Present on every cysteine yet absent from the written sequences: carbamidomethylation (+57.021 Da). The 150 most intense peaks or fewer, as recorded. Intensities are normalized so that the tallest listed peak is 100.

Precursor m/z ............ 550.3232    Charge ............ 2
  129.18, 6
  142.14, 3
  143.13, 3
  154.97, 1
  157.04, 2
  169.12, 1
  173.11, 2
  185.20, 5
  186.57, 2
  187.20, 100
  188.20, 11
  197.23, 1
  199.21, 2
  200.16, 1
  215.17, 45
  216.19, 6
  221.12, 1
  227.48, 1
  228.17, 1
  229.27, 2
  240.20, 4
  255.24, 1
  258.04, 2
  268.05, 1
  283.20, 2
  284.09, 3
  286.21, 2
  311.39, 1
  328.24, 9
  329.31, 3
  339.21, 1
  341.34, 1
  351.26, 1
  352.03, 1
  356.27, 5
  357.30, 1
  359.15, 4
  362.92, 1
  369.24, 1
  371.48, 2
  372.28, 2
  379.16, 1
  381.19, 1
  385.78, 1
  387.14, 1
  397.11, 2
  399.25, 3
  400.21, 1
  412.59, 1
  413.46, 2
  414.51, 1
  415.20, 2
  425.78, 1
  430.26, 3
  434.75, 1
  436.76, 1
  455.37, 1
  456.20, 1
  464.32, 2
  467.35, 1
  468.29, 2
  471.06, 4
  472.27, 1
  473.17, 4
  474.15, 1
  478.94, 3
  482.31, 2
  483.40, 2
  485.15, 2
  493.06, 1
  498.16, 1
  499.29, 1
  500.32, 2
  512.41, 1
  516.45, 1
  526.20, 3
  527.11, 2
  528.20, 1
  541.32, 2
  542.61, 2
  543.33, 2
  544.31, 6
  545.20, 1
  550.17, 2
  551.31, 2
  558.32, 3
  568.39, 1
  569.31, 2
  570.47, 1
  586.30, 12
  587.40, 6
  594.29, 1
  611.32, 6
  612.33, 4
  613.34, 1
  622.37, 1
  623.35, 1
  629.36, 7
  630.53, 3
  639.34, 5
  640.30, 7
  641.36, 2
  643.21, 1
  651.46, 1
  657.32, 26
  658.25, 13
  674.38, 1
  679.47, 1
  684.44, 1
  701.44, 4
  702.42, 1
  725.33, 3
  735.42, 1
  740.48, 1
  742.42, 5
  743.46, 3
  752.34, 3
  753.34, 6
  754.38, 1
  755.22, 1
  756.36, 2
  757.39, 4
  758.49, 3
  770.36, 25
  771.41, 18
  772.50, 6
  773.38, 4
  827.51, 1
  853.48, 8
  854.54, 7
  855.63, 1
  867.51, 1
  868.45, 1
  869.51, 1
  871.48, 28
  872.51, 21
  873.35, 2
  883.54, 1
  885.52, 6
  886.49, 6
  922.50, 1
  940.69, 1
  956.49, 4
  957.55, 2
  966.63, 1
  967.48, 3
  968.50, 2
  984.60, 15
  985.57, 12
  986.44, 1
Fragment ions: 187.20 = a(2), 215.17 = b(2), 229.27 = y(2), 328.24 = b(3), 399.25 = b(4), 611.32 = b(6)-H2O, 629.36 = b(6), 630.53 = b(6) isotope, 701.44 = y(6), 702.42 = y(6) isotope, 757.39 = b(7), 853.48 = b(8)-H2O, 871.48 = b(8), 885.52 = y(8), 967.48 = b(9)-NH3, 968.50 = b(9)-NH3 isotope, 984.60 = b(9), 985.57 = b(9) isotope
ID: TIIATEKNIP
Certainty: almost certain, 99%
Chemical formula: C49H86N12O16
Theoretical neutral mass: 1098.6285 Da
Intensity explained: 40%
Bonds covered: 7 of 9
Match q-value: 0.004
Specificity: one end was not made by the enzyme
Order taken from the database: T1-I2, T5-E6

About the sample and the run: Species: Sus scrofa domesticus. Extracellular vesicles isolated by differential ultracentrifugation and 0.22 µm filtration; lysed in 8 M urea, trypsin digested; nano-LC C18 75 min gradient on UltiMate 3000 coupled to Orbitrap Fusion Lumos, positive mode, data-dependent acquisition. Recorded for this sample: strain: Duroc; material: seminal plasma extracellular vesicles; method: nano-LC C18, Orbitrap Fusion Lumos, positive mode, data-dependent acquisition. Digestion enzyme: trypsin. MS2 fragmentation method: HCD. Low-resolution MS/MS; allow 0.5 m/z on fragment masses.